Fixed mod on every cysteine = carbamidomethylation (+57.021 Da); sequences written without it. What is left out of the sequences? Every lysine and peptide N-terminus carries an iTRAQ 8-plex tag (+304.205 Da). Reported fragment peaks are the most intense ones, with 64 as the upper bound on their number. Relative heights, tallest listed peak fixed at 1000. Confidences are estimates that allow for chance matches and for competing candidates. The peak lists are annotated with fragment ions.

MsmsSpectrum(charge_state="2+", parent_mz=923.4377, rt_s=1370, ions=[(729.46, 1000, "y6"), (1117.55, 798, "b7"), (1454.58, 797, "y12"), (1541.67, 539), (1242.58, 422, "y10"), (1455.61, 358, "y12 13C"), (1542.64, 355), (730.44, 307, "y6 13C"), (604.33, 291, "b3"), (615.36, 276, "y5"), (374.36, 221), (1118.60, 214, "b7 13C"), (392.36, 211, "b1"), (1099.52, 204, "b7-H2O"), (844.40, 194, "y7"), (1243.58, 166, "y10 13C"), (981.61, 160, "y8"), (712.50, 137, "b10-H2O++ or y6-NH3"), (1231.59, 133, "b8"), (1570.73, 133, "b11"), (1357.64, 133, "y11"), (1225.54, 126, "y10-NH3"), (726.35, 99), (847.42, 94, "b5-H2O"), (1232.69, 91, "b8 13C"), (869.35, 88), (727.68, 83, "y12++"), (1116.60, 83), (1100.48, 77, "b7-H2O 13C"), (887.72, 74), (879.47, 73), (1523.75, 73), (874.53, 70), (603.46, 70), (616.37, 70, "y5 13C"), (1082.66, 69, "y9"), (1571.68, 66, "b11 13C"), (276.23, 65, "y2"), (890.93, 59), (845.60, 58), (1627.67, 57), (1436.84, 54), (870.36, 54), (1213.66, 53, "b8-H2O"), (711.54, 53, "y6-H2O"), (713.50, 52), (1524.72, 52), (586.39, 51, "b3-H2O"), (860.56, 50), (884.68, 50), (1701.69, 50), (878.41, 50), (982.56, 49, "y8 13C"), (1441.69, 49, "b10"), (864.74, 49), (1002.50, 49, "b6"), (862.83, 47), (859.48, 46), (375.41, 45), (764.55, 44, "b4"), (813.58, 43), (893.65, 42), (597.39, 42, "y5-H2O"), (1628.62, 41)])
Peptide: SPDCTHDNPLETR
Match confidence: 0.99
Theoretical neutral mass: 1844.8630 Da
Backbone bonds with an ion: 10 of 12
From protein: Sodium/potassium-transporting ATPase subunit alpha-3 (Atp1a3, P06687)
Order taken from the database: P9-L10, T12-R13

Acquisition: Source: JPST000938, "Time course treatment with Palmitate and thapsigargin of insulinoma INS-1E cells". Sample species: Rattus rattus. Recorded for this sample: material: INS-1E insulinoma cells; strain: INS-1E. Digestion was done with trypsin. Which instrument and fragmentation? LTQ Orbitrap Velos and CID. Low-resolution MS/MS; allow 0.5 m/z on fragment masses.